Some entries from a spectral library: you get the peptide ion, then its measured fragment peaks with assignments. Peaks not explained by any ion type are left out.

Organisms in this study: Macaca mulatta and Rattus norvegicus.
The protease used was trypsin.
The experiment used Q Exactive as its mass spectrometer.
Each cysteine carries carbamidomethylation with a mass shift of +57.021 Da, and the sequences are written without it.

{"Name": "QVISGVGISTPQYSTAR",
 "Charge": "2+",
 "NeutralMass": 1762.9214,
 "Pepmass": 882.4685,
 "mz_values": [171.113, 175.118, 183.112, 199.108, 200.138, 201.122, 210.123, 228.133, 240.133, 258.144, 323.206, 341.217, 434.234, 467.257, 624.334, 822.411, 873.461, 923.454, 1010.484, 1123.567, 1180.590, 1279.672, 1336.692, 1423.715, 1536.800],
 "intensity_values": [5, 20, 18, 5, 45, 5, 9, 33, 6, 7, 7, 18, 5, 5, 5, 42, 6, 8, 69, 16, 100, 6, 24, 48, 31],
 "label": ["int. GI", "y1", "int. IS-H2O", "int. TP", "a2", "int. IS", "b2-H2O", "b2", "int. ISG-H2O", "int. ISG", "b3-H2O", "b3", "y4", "b5-H2O", "b7-NH3", "y7", "prec-H2O++", "y8", "y9", "y10", "y11", "y12", "y13", "y14", "y15"]}
Confidence: 99%

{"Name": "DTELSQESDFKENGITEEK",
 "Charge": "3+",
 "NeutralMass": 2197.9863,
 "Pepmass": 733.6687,
 "mz_values": [189.086, 199.071, 201.123, 216.097, 217.081, 231.097, 258.144, 276.154, 328.113, 345.139, 346.122, 506.243, 676.349, 763.346, 790.388, 862.370, 870.896, 919.441, 927.435, 1047.513, 1379.619, 1525.698],
 "intensity_values": [70, 88, 14, 37, 50, 11, 24, 42, 100, 10, 40, 42, 25, 10, 13, 10, 49, 26, 26, 25, 10, 10],
 "label": ["a2", "b2-H2O", "int. LS", "int. SQ", "b2", "int. TE", "y2-H2O", "y2", "b3-H2O", "int. SQE", "b3", "y4", "y6", "y13++", "y7", "y15-NH3++", "y15++", "y8", "y16++", "y9", "y12-NH3", "y13"]}
Confidence: 99%